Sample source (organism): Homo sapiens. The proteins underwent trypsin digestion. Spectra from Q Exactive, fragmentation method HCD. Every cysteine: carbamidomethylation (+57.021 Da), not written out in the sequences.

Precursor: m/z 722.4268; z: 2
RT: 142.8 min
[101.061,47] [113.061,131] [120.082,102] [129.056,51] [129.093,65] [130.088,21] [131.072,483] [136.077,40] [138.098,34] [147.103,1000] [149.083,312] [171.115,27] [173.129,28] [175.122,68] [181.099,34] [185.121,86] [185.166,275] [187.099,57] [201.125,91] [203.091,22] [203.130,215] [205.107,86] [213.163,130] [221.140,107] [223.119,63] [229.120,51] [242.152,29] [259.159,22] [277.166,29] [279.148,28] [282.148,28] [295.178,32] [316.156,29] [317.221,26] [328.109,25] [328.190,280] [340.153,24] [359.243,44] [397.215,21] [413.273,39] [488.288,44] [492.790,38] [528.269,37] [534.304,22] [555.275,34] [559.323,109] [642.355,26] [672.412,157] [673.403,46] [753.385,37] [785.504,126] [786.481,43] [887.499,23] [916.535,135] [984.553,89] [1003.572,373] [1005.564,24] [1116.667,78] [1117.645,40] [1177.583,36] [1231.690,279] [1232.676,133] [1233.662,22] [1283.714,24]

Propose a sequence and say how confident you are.
  VIDISMILAEAIR (very high)

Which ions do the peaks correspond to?
ion	m/z
y9	1003.572
b3	328.190
y11	1231.690
a2	185.166
y6	672.412
y8	916.535
b2	213.163
y7	785.504
y5	559.323
y10	1116.667
y1	175.122
y3	359.243
y4	488.288
internal DIS	316.156

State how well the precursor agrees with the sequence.
m/z calculated: 722.4156. Resulting error: +15.5 ppm.

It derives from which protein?
Ribose-phosphate pyrophosphokinase 1 (PRPS1, P60891), residues 289 to 301; number of other genes with the same peptide: 2.

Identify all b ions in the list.
b2 and b3.

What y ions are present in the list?
y1, y3, y4, y5, y6, y7, y8, y9, y10 and y11.